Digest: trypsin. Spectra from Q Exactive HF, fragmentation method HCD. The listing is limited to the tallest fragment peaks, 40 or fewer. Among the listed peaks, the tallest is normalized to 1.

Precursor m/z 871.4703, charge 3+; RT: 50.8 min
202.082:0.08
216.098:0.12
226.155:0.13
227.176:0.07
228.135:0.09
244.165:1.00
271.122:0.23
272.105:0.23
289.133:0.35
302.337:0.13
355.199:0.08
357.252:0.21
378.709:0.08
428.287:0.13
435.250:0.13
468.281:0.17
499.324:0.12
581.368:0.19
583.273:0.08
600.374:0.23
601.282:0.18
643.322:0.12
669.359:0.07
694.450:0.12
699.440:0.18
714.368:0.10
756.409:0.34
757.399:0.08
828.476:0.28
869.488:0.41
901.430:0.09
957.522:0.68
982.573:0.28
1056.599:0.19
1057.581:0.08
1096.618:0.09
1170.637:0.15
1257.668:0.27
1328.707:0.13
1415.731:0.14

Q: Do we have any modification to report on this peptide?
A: Yes. To report: carbamidomethylation on C1.

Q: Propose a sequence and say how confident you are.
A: C[+57.0215]KPGSLLLLNTSASNVEEVTAAIPK
Confidence: 99%

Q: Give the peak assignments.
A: 202.082 (SN internal), 216.098 (NT internal), 226.155 (y2-H2O), 227.176 (LL internal), 228.135 (LN internal), 244.165 (y2), 271.122 (b2-H2O), 272.105 (b2-NH3), 289.133 (b2), 355.199 (PGSL internal), 357.252 (y3), 378.709 (b7 2+), 428.287 (y4), 435.250 (b8 2+), 468.281 (PGSLL internal), 499.324 (y5), 581.368 (PGSLLL internal), 600.374 (y6), 643.322 (b6), 669.359 (b13-H2O 2+), 699.440 (y7), 756.409 (b7), 828.476 (y8), 869.488 (b8), 957.522 (y9), 982.573 (b9), 1056.599 (y10), 1096.618 (b10), 1170.637 (y11), 1257.668 (y12), 1328.707 (y13), 1415.731 (y14)

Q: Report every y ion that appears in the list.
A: y2, y3, y4, y5, y6, y7, y8, y9, y10, y11, y12, y13 and y14.